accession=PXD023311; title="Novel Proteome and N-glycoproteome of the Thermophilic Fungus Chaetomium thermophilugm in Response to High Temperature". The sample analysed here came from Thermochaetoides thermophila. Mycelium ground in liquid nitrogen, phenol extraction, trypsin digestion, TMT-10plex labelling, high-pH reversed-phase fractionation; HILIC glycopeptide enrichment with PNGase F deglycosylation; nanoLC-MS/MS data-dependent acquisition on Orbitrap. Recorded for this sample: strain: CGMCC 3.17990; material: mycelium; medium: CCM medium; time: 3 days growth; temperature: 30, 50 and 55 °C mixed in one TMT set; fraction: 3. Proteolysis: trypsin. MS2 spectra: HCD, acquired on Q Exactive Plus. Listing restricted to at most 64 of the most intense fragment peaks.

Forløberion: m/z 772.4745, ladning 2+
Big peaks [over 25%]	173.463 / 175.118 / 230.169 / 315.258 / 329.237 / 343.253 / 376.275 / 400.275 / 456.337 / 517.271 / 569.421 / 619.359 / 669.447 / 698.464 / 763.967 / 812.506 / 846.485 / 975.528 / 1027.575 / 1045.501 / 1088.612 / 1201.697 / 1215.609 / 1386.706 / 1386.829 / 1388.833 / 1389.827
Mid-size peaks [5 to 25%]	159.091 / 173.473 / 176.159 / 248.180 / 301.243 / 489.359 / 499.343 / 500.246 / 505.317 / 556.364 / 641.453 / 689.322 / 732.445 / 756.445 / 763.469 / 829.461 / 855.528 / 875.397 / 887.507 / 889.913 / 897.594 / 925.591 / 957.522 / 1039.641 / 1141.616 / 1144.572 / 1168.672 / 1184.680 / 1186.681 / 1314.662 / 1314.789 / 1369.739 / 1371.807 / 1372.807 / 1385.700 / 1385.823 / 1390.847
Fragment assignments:
230.17 → cleaved tag
315.26 → a1
343.25 → b1
376.28 → y1
456.34 → b2
505.32 → y2
569.42 → b3
619.36 → y3
698.46 → b4
732.45 → y4
763.47 → prec-H2O(2+)
763.97 → prec-NH3(2+)
812.51 → b5
829.46 → y5-NH3
846.49 → y5
897.59 → a6
925.59 → b6
957.52 → y6-H2O
975.53 → y6
1039.64 → b7
1088.61 → y7
1168.67 → b8
1201.70 → y8
Ranking: {"(+229.16)-ILIENINEK(+229.16)": "99%"}
Modified residues: a TMT 6/10/11-plex tag on the N-terminus and a TMT 6/10/11-plex tag on K9
Molecular formula: C64[13C]8H124N14[15N]2O20
Precursor mass error: -2.7 ppm
Bond coverage: 8 of 8
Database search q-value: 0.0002
Organism: Chaetomium thermophilum
Neutral mass: 1542.934 Da
Further peaks fit a co-eluting peptide: (+229.16)-VAVGIWGDNVER [z=2] - y1 175.12, b2 400.28, b3 499.34, y4 517.27, b4 556.36, b5 669.45, y6 689.32, b6 855.53, y7 875.40, b8 1027.58, y9 1045.50, b9 1141.62, y10 1144.57, y11 1215.61